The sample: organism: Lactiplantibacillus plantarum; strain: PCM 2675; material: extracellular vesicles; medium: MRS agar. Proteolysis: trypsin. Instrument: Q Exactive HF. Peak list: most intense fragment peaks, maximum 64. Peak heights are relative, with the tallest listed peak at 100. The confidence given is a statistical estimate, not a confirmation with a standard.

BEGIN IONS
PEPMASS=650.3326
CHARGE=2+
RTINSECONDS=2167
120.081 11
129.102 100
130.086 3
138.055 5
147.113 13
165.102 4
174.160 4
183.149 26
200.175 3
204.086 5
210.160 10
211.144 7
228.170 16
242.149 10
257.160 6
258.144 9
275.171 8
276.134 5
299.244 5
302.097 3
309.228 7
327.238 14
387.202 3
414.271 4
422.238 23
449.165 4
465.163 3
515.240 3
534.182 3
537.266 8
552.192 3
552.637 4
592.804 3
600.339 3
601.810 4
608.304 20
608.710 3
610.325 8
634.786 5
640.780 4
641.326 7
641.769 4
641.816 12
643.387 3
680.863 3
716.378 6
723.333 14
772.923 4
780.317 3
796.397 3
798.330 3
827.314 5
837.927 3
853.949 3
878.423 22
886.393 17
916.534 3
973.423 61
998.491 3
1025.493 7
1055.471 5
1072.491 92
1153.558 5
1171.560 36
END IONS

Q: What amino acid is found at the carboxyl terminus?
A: K (lysine).

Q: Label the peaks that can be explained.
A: 147.113 (y1 +K), 275.171 (y2 +Q), 422.238 (y3 +F), 537.266 (y4 +D), 608.304 (y5 +A), 723.333 (y6 +D), 886.393 (y7 +Y), 973.423 (y8 +S), 1072.491 (y9 +V), 1171.560 (y10 +V), 228.170 (b2 +KV), 327.238 (b3 +V), 414.271 (b4 +S), 878.423 (b8), 1025.493 (b9 +F), 1153.558 (b10 +Q), 129.102 (y1-H2O), 130.086 (y1-NH3), 257.160 (y2-H2O), 258.144 (y2-NH3), 1055.471 (y9-NH3), 210.160 (b2-H2O), 211.144 (b2-NH3), 309.228 (b3-H2O), 200.175 (a2), 299.244 (a3), 641.326 (parent-H2O++), 641.816 (parent-NH3++), 276.134 (internal FQ), 302.097 (internal DAD), 449.165 (internal DADF), 465.163 (internal YDAD), 120.081 (imm. F)

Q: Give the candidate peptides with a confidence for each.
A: KVVSYDADFQK
Estimated probability: 99%